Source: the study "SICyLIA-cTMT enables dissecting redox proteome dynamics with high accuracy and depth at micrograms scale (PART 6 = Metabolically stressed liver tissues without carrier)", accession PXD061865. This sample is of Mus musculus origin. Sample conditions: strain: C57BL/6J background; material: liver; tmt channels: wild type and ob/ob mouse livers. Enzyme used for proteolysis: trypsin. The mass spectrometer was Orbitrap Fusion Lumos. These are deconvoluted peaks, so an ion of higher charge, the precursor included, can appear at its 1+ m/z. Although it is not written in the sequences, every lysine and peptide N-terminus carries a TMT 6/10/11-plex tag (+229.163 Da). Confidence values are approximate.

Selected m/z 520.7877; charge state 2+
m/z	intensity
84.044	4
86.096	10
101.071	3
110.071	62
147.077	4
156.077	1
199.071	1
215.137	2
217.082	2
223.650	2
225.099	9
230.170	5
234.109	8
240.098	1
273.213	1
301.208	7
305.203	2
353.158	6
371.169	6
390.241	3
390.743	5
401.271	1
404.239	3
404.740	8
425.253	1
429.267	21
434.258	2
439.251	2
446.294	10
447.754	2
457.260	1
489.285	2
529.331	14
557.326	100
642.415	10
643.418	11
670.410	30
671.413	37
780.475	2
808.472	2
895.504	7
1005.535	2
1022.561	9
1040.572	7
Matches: {"AQQIHSQ": "almost certain"}
Modifications: only the fixed ones
Molecular formula: C41[13C]4H74N13[15N]O14
Precursor error: -0.5 ppm
Intensity explained: 74%
Bonds covered: 6 of 6
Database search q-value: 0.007
Species: Mus musculus
Measured neutral mass: 1039.561 Da
Residues whose order the peaks leave open: none
Peak annotations: 84.04 imm Q-NH3, 86.10 imm L/I, 101.07 imm Q, 110.07 imm H, 147.08 y1, 217.08 y2-NH3, 225.10 int(HS), 230.17 intact tag, 234.11 y2, 273.21 a1, 301.21 b1, 353.16 y3-H2O, 371.17 y3, 401.27 a2, 404.24 b5 2+, 429.27 b2, 447.75 b6 2+, 529.33 a3, 557.33 b3, 642.42 a4, 670.41 b4, 1040.57 precursor